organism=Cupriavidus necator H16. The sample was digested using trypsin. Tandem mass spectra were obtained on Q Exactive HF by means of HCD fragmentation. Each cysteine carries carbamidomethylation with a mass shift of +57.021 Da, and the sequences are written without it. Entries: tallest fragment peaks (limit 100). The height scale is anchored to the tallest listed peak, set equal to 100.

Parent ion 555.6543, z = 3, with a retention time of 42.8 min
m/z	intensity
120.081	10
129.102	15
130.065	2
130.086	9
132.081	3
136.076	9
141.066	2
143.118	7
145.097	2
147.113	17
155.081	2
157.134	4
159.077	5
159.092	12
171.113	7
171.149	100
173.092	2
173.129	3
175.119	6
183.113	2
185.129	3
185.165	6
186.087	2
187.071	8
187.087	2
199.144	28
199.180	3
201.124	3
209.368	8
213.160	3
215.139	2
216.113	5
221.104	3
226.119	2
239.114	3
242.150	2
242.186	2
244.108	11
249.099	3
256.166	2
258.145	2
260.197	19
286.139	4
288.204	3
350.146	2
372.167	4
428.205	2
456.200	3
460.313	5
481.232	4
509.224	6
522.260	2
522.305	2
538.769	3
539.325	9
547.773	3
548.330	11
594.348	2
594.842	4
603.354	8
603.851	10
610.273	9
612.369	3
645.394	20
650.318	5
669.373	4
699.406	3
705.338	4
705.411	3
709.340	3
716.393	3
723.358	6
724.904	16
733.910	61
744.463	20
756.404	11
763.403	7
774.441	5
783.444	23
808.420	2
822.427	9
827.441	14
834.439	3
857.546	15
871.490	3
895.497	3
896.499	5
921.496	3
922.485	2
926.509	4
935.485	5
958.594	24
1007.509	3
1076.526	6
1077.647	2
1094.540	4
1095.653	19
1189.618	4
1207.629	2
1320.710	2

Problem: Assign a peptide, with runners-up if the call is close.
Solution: VVGWQHTIVGQSILK (prob. 0.99)

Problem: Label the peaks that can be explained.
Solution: 147.113 is y1 | 260.197 is y2 | 460.313 is y4 | 645.394 is y6 | 744.463 is y7 | 857.546 is y8 | 958.594 is y9 | 1095.653 is y10 | 548.330 is y10++ | 733.910 is y13++ | 783.444 is y14++ | 199.144 is b2 | 256.166 is b3 | 921.496 is b8 | 129.102 is y1-H2O | 130.086 is y1-NH3 | 242.186 is y2-H2O | 1077.647 is y10-H2O | 539.325 is y10-H2O++ | 603.354 is y11-H2O++ | 603.851 is y11-NH3++ | 724.904 is y13-H2O++ | 774.441 is y14-H2O++ | 171.149 is a2 | 173.129 is internal-SI-CO | 183.113 is internal-SI-H2O | 185.165 is internal-IV-CO | 186.087 is internal-GQ | 201.124 is internal-SI | 213.160 is internal-IV | 215.139 is internal-TI | 216.113 is internal-GW-CO | 221.104 is internal-HT-H2O | 239.114 is internal-HT | 244.108 is internal-GW | 372.167 is internal-GWQ | 509.224 is internal-GWQH | 159.092 is immonium W

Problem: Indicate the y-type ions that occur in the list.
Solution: y1, y2, y4, y6, y7, y8, y9, y10, y13 and y14.

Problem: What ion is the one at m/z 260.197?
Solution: The annotation at m/z 260.197 is y2, which stands for the last 2 residues (LK), charge 1+.

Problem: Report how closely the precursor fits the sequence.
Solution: Using the theoretical m/z of 555.6543, one obtains an error of +0.1 ppm.

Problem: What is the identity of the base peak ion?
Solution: The annotation at m/z 171.149 is a2, which stands for the first 2 residues (VV), charge 1+, minus CO.